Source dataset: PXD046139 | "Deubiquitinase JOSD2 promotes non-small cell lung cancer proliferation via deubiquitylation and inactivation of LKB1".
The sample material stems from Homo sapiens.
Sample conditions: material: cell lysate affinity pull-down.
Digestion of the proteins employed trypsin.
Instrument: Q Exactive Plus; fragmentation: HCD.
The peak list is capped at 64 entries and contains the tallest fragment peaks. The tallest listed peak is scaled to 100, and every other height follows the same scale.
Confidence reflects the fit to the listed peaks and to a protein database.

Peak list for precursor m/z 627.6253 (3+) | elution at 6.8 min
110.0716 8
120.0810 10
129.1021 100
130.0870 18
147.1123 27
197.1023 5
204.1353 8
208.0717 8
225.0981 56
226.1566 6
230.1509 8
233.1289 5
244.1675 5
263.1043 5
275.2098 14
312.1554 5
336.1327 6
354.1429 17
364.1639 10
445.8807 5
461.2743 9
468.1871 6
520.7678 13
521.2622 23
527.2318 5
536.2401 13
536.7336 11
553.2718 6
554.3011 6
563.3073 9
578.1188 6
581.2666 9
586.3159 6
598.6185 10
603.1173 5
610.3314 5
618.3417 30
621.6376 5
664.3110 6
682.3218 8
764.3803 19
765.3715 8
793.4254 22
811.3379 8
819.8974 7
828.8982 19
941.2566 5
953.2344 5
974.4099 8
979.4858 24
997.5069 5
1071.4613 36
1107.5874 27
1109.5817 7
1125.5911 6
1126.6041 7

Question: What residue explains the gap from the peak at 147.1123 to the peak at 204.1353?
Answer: The match is glycine (G): gap 57.0230, residue mass 57.0215.

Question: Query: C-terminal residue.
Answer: K, that is, lysine.

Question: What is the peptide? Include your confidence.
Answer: SHEGGITKPYTC[Carbamidomethyl]SVC[Carbamidomethyl]GK, very strong

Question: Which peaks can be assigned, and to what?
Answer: 110.0716 [imm(H)], 129.1021 [y(1)-H2O], 130.0870 [y(1)-NH3], 147.1123 [y(1)], 197.1023 [a(2)], 204.1353 [y(2)], 225.0981 [b(2)], 226.1566 [internal KP], 230.1509 [internal TK], 336.1327 [b(3)-H2O], 354.1429 [b(3)], 364.1639 [y(3)], 468.1871 [b(5)], 527.2318 [y(9)-H2O++], 536.2401 [y(9)++], 553.2718 [a(6)], 581.2666 [b(6)], 598.6185 [y(16)+++], 664.3110 [b(7)-H2O], 682.3218 [b(7)], 764.3803 [y(14)++], 811.3379 [y(7)], 819.8974 [y(15)-H2O++], 828.8982 [y(15)++], 974.4099 [y(8)], 1071.4613 [y(9)]